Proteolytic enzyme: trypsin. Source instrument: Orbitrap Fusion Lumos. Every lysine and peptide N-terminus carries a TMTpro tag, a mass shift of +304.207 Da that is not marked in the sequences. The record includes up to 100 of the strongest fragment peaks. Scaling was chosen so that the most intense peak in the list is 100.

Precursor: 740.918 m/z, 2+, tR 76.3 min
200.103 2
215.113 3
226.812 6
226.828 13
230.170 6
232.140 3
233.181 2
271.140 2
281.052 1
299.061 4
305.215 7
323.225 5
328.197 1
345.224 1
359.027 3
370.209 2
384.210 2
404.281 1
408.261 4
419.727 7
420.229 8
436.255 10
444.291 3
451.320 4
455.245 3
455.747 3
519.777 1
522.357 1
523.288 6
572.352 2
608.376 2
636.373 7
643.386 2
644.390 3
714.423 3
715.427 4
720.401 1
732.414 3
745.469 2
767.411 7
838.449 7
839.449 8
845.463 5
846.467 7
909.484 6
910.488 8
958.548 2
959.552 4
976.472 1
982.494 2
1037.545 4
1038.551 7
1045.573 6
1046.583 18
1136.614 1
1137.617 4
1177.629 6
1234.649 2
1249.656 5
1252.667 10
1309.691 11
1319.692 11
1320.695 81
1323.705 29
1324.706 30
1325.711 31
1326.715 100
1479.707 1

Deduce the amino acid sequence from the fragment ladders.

The neutral mass of the precursor (m/z 740.918, 2+) is 1479.821 Da.

The y series is read from the C-terminus and starts from water plus a proton (19.018):
y2 232.140: +213.122 = a gap (could be G + R, or N + V, in either order)
y3 345.224: +113.084 = L/I
y4 444.291: +99.067 = V
y5 572.352: +128.061 = Q
y6 643.386: +71.034 = A
y7 714.423: +71.037 = A
y8 845.463: +131.040 = M
y9 958.548: +113.085 = L/I
y10 1045.573: +87.025 = S
Remainder from the last y ion to MH+: 435.26 = M with the terminal +304.21

b ladder (N-terminus first), start = proton (1.007):
b1 436.255: +435.248 = M with the terminal +304.21
b2 523.288: +87.033 = S
b3 636.373: +113.085 = L/I
b4 767.411: +131.038 = M
b5 838.449: +71.038 = A
b6 909.484: +71.035 = A
b7 1037.545: +128.061 = Q
b8 1136.614: +99.069 = V
Between the last b ion and the whole peptide (MH+ - H2O): 326.20 = a gap, left open

Partial sequence: MSLMAAQVL{213.122}. L = Leu or Ile.

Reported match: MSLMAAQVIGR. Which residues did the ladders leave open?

GR weighs 213.123, for the gap of 213.122.
Calculated mass 1479.823 Da; observed 1479.821 Da.

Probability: 99%
Peak assignments: 215.11 is y_2-17 | 232.14 is y_2 | 305.22 is intact tag | 328.20 is y_3-17 | 345.22 is y_3 | 408.26 is a_1 | 436.26 is b_1 | 444.29 is y_4 | 523.29 is b_2 | 572.35 is y_5 | 608.38 is a_3 | 636.37 is b_3 | 643.39 is y_6 | 714.42 is y_7 | 732.41 is parent-17^2 | 767.41 is b_4 | 838.45 is b_5 | 839.45 is b_5 iso1 | 845.46 is y_8 | 909.48 is b_6 | 958.55 is y_9 | 1037.55 is b_7 | 1045.57 is y_10 | 1136.61 is b_8